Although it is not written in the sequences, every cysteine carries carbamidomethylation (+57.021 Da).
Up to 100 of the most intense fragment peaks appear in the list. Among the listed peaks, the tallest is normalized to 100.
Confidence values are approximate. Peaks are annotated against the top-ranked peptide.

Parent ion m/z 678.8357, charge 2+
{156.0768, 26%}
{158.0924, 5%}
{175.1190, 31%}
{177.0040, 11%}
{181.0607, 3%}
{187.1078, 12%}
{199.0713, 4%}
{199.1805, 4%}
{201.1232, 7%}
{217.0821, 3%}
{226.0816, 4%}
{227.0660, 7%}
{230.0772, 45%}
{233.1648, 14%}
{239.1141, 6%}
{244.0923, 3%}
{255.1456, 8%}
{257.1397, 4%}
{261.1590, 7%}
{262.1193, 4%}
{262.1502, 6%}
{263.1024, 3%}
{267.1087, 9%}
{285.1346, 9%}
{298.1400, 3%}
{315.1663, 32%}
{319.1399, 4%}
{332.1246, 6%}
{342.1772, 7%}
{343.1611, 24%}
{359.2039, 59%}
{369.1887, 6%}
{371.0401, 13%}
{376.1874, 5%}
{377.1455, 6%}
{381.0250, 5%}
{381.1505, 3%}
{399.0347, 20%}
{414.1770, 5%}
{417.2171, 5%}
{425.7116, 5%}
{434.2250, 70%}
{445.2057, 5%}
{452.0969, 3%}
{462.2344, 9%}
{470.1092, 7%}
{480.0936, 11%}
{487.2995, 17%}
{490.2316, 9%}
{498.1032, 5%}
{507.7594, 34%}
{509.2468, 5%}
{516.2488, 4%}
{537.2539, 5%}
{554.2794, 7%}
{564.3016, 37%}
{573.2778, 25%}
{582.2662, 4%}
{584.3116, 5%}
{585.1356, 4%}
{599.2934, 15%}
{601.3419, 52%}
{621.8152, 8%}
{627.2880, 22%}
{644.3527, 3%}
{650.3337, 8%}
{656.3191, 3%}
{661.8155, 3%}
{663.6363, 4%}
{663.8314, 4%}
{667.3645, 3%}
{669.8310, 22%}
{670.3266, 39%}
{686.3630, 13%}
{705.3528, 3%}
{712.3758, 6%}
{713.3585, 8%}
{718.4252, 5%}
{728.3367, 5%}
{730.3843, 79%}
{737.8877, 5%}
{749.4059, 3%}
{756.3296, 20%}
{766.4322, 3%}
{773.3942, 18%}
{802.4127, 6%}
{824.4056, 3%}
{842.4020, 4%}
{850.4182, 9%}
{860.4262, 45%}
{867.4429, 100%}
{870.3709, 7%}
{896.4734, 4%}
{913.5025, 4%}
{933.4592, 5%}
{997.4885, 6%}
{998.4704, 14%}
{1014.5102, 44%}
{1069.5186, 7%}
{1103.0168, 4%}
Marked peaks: 175.1190 is y(1), 262.1502 is y(2), 359.2039 is y(3), 487.2995 is y(4), 601.3419 is y(5), 730.3843 is y(6), 867.4429 is y(7), 434.2250 is y(7)(2+), 1014.5102 is y(8), 507.7594 is y(8)(2+), 564.3016 is y(9)(2+), 621.8152 is y(10)(2+), 230.0772 is b(3), 343.1611 is b(4), 490.2316 is b(5), 627.2880 is b(6), 756.3296 is b(7), 870.3709 is b(8), 998.4704 is b(9), 158.0924 is y(1)-NH3, 342.1772 is y(3)-NH3, 584.3116 is y(5)-NH3, 712.3758 is y(6)-H2O, 713.3585 is y(6)-NH3, 850.4182 is y(7)-NH3, 425.7116 is y(7)-NH3(2+), 997.4885 is y(8)-NH3, 315.1663 is a(4), 462.2344 is a(5), 599.2934 is a(6), 728.3367 is a(7), 669.8310 is parent-H2O(2+), 670.3266 is parent-NH3(2+), 226.0816 is int(EN-H2O), 233.1648 is int(LF-CO), 239.1141 is int(HE-CO), 244.0923 is int(EN), 257.1397 is int(FH-CO), 261.1590 is int(LF), 267.1087 is int(HE), 285.1346 is int(FH), 376.1874 is int(DLF), 381.1505 is int(HEN), 414.1770 is int(FHE), 509.2468 is int(HENK)
Match: GGDLFHENKPSR (prob. 99%)
Calculated mass: 1355.6582 Da
Precursor error: -1.0 ppm
Matched intensity: 70%
Bonds covered: 10 of 11
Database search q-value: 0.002
Neutral mass: 1355.657 Da

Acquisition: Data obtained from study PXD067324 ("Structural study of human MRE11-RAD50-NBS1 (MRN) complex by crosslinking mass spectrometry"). Material from Homo sapiens was analysed. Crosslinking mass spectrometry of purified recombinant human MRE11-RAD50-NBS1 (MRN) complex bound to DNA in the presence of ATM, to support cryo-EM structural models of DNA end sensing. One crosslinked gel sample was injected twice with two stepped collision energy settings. Recorded for this sample: material: purified recombinant MRN complex with ATM and DNA; strain: Expi293F (expression host); treatment: BS3 crosslinking with 80 bp dsDNA, ATP and ATM; extract: in-gel trypsin digest. Enzymatic digestion was performed using trypsin. Tandem mass spectra were obtained on Orbitrap Exploris 480. Fragments with a clear isotope pattern were recalculated as singly charged ions.